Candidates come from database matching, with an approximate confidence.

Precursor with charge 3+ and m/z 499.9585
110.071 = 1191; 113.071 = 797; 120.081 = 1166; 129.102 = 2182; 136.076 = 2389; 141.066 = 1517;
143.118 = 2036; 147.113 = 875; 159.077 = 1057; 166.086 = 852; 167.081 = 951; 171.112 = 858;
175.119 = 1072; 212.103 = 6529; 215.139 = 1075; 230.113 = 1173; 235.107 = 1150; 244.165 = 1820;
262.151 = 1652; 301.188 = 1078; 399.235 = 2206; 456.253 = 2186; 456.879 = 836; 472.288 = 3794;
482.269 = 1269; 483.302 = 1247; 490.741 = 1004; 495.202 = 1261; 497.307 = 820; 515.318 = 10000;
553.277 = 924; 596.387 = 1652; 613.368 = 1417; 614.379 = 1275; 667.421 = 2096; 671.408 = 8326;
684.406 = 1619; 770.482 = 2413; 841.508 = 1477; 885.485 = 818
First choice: QRVVIAM[Oxidation]ALAANPK
Certainty: high
Theoretical neutral mass: 1496.8497 Da
Precursor mass error: +2.6 ppm
Backbone bonds with an ion: 7 of 13
Taxon: Bacillus atrophaeus
Measured neutral mass: 1496.854 Da
Annotation: 129.10 -> y1-H2O | 147.11 -> y1 | 244.17 -> y2 | 483.30 -> b4 | 596.39 -> b5 | 613.37 -> y6 | 667.42 -> b6 | 684.41 -> y7 | 885.49 -> b8

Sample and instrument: Sample organism: Bacillus atrophaeus ATCC 9372. The sample: strain: ATCC 9372; material: spores; extract: SDS-PAGE single band, trypsin digest. Enzymatic digestion was performed using trypsin. Data acquired on Q Exactive HF.